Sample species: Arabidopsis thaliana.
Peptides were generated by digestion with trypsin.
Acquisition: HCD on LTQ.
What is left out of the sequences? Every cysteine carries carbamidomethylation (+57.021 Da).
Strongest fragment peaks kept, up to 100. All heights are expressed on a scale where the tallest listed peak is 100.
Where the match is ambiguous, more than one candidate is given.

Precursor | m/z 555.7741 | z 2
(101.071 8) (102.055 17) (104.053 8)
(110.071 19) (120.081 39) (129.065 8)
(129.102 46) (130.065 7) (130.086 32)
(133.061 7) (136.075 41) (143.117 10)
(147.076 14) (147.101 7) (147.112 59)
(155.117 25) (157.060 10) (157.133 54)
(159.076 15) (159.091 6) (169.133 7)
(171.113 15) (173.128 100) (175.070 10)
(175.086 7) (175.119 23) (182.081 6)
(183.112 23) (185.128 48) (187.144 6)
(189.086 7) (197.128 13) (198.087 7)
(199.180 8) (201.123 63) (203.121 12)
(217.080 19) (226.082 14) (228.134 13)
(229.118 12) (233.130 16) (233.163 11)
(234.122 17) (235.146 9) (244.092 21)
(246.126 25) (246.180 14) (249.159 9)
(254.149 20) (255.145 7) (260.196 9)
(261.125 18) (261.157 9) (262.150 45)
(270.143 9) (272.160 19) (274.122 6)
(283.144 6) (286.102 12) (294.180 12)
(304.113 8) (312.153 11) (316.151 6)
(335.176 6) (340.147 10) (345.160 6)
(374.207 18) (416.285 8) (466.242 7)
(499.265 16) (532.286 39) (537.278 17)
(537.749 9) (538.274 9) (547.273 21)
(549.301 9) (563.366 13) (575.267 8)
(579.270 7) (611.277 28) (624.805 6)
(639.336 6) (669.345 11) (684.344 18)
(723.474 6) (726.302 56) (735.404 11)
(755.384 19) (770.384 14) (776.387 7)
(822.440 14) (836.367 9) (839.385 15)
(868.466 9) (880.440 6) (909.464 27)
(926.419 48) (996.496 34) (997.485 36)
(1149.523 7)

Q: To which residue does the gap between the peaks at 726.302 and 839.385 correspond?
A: The difference is 113.083, which corresponds to leucine or isoleucine (L/I), residue mass 113.084.

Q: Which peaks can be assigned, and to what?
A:
175.12 → y1
262.15 → y2
611.28 → y5
726.30 → y6
839.39 → y7
926.42 → y8
185.13 → b2
272.16 → b3
254.15 → b3-H2O
157.13 → a2
316.15 → internal SID
120.08 → immonium F

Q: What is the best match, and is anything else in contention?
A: LASIDSFDSR
Reliability: confident

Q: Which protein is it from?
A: 3-phosphoinositide-dependent protein kinase 1 (PDPK1, Q9XF67), residues 380 to 389; the same sequence is also encoded elsewhere (other genes: 7).